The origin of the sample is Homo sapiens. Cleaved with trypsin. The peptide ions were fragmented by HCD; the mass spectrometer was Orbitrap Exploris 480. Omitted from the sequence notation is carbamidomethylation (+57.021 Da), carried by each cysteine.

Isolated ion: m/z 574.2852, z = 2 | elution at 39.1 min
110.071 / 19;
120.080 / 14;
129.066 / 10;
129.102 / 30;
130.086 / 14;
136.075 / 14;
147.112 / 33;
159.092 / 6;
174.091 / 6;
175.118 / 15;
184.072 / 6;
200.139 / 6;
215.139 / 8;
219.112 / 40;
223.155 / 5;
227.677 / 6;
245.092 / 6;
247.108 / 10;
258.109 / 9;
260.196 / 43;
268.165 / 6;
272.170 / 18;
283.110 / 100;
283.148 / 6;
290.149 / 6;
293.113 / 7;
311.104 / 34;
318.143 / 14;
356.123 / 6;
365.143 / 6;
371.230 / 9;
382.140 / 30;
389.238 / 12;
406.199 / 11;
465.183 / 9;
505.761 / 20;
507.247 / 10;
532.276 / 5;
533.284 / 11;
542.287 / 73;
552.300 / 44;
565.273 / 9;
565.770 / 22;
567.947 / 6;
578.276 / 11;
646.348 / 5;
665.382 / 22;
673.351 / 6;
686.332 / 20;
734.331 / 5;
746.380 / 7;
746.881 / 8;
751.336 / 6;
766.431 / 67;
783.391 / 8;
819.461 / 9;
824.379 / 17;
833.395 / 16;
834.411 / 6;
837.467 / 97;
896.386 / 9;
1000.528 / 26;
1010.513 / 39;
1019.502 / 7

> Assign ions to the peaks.
147.112 is y1 +K, 260.196 is y2 +L, 389.238 is y3 +E, 552.300 is y4 +Y, 665.382 is y5 +I, 766.431 is y6 +T, 837.467 is y7 +A, 1000.528 is y8 +Y, 311.104 is b2 +M[Oxidation]Y, 382.140 is b3 +A, 129.102 is y1-H2O, 130.086 is y1-NH3, 371.230 is y3-H2O, 819.461 is y7-H2O, 247.108 is b2-CH4SO, 318.143 is b3-CH4SO, 465.183 is b4-H2O, 532.276 is b5-CH4SO, 824.379 is b7-CH4SO, 283.110 is a2, 542.287 is prec-CH4SO²⁺, 565.770 is prec-NH3²⁺, 215.139 is internal TI, 293.113 is internal YE, 406.199 is internal IYE, 136.075 is imm(Y)

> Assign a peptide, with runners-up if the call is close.
M[Oxidation]YATIYELK (99%)